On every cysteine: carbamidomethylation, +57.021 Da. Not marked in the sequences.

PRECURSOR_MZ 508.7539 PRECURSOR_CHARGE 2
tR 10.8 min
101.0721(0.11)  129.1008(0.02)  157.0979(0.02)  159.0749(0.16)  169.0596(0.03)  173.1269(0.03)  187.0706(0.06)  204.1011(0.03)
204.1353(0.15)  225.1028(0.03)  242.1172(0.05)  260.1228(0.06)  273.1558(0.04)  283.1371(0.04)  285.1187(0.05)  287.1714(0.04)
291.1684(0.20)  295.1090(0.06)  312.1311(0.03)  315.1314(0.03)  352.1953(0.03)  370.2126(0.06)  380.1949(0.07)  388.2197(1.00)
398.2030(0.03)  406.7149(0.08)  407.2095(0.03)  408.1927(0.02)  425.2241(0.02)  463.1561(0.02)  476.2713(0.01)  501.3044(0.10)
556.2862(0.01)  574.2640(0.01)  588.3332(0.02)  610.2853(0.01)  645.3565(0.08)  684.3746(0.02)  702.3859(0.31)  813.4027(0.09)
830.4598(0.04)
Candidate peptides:
* DAQGGSIPSGK, probability 99%
Chemical formula: C41H69N13O17 | Intensity explained: 78% | Protein match: Zonadhesin (ZAN, P57999) | Residues: 1730-1740 | Organism: Oryctolagus cuniculus
Peak assignments:
101.0721(0.11) [immonium Q]  129.1008(0.02) [y1-18]  157.0979(0.02) [?]  159.0749(0.16) [a2]  169.0596(0.03) [b2-18]  173.1269(0.03) [?]  187.0706(0.06) [b2]  204.1011(0.03) [?]
204.1353(0.15) [y2]  225.1028(0.03) [?]  242.1172(0.05) [?]  260.1228(0.06) [?]  273.1558(0.04) [y3-18]  283.1371(0.04) [?]  285.1187(0.05) [?]  287.1714(0.04) [?]
291.1684(0.20) [y3]  295.1090(0.06) [?]  312.1311(0.03) [?]  315.1314(0.03) [b3]  352.1953(0.03) [?]  370.2126(0.06) [y4-18]  380.1949(0.07) [?]  388.2197(1.00) [y4]
398.2030(0.03) [?]  406.7149(0.08) [y9-18^2+]  407.2095(0.03) [y9-17^2+]  408.1927(0.02) [?]  425.2241(0.02) [?]  463.1561(0.02) [?]  476.2713(0.01) [?]  501.3044(0.10) [y5]
556.2862(0.01) [?]  574.2640(0.01) [?]  588.3332(0.02) [y6]  610.2853(0.01) [?]  645.3565(0.08) [y7]  684.3746(0.02) [y8-18]  702.3859(0.31) [y8]  813.4027(0.09) [y9-17]
830.4598(0.04) [?]

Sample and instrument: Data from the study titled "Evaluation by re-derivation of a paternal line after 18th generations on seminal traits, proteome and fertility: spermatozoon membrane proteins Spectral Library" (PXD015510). This sample is of Oryctolagus cuniculus cuniculus origin. Recorded for this sample: strain: paternal line R; material: spermatozoa. Proteins were proteolysed with trypsin. Run on TripleTOF 5600.